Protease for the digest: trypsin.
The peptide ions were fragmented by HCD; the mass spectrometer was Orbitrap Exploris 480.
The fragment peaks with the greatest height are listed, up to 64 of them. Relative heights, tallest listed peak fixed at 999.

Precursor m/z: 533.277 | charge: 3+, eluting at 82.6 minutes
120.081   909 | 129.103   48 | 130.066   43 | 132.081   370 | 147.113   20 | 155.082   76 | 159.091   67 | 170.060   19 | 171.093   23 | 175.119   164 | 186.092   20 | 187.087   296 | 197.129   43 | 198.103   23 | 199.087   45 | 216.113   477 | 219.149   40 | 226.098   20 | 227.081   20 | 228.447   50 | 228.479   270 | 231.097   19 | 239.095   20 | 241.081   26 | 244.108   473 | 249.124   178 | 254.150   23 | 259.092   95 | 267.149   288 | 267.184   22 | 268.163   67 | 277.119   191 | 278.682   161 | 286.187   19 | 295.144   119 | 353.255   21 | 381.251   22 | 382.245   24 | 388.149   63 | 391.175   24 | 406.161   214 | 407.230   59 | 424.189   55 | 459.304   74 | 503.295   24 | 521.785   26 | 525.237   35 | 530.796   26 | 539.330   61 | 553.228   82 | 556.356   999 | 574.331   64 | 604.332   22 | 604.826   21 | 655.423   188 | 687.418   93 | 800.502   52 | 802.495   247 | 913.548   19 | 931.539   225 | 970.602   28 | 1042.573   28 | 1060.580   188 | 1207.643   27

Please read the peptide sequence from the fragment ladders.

The precursor sits at m/z 533.277 with charge 3+, so the neutral mass is 1596.809 Da.

Take water plus a proton (19.018) as the start and read the y series from the C-terminus:
y1 175.119: +156.101 = R
y? 459.304: +284.185 = tentatively K + R, order unknown
y? 556.356: +97.052 = P
y? 655.423: +99.067 = V
y? 802.495: +147.072 = F
y? 931.539: +129.044 = E
y? 1060.580: +129.041 = E
y? 1207.643: +147.063 = F
Between the last y ion and the whole peptide (MH+): 390.17 = a stretch of undetermined residues

b series (read from the N-terminus; start 1.007, a proton):
b2 244.108: +243.101 = tentatively D + Q, or E + N, or G + W, order unknown
b3 391.175: +147.067 = F

These singly charged ions give only part of the sequence: <243.101>FFEEFVP<284.185>R.

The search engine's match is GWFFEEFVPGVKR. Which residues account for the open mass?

243.101 = GW (calculated 243.101)
284.185 = GVK (calculated 284.185)
The whole peptide comes to 1596.809 Da, against 1596.809 measured.

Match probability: 98%
What each peak is: immonium F = 120.081; int PG = 155.082; immonium W = 159.091; y1 = 175.119; int VP = 197.129; a2 = 216.113; b2-18 = 226.098; int EE-28 = 231.097; int EE-18 = 241.081; b2 = 244.108; int FE-28 = 249.124; int VPG = 254.150; int EE = 259.092; int FF-28 = 267.149; int FE = 277.119; y5^2+ = 278.682; y2-17 = 286.187; int FF = 295.144; int PGVK = 382.245; int FEE-18 = 388.149; b3 = 391.175; int FEE = 406.161; int FFE = 424.189; y4 = 459.304; y9-18^2+ = 521.785; y9^2+ = 530.796; y5-17 = 539.330; int FFEE = 553.228; y5 = 556.356; y10^2+ = 604.332; y6 = 655.423; y7 = 802.495; y8 = 931.539; y9-18 = 1042.573; y9 = 1060.580; y10 = 1207.643